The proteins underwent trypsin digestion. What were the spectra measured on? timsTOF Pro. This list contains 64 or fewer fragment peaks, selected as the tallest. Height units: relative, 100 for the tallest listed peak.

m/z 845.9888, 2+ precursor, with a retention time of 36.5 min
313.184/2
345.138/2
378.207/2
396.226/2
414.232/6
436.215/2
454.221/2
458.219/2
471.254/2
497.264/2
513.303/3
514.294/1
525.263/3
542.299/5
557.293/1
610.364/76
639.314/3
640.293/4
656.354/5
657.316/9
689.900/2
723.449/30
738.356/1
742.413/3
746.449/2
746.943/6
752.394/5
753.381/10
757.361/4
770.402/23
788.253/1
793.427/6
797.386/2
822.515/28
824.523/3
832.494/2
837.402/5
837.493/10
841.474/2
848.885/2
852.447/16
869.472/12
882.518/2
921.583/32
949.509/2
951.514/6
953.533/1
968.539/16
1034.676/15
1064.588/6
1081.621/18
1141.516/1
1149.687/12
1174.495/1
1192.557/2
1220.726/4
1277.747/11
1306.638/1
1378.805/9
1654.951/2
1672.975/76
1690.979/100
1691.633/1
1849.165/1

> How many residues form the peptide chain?
Number of residues: 17.

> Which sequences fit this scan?
  QALTGADIVVIPAGIPR | 0.99

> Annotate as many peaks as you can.
mz,ion
313.184,b3
345.138,int. TGAD
396.226,b4-H2O
414.232,b4
454.221,b5-NH3
471.254,b5
514.294,a6
525.263,b6-NH3
542.299,b6
610.364,y6
639.314,b7-H2O
640.293,b7-NH3
657.316,b7
689.900,y14++
723.449,y7
746.449,y15++
752.394,b8-H2O
753.381,b8-NH3
770.402,b8
822.515,y8
837.493,p-NH3++
841.474,a9
852.447,b9-NH3
869.472,b9
921.583,y9
951.514,b10-NH3
968.539,b10
1034.676,y10
1064.588,b11-NH3
1081.621,b11
1149.687,y11
1220.726,y12
1277.747,y13
1378.805,y14
1690.979,p

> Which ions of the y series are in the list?
y6, y7, y8, y9, y10, y11, y12, y13, y14 and y15.

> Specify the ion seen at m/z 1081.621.
m/z 1081.621 is assigned as b11, that is, the first 11 residues (QALTGADIVVI), charge 1+.

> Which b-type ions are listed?
b3, b4, b5, b6, b7, b8, b9, b10 and b11.

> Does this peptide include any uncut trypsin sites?
None present.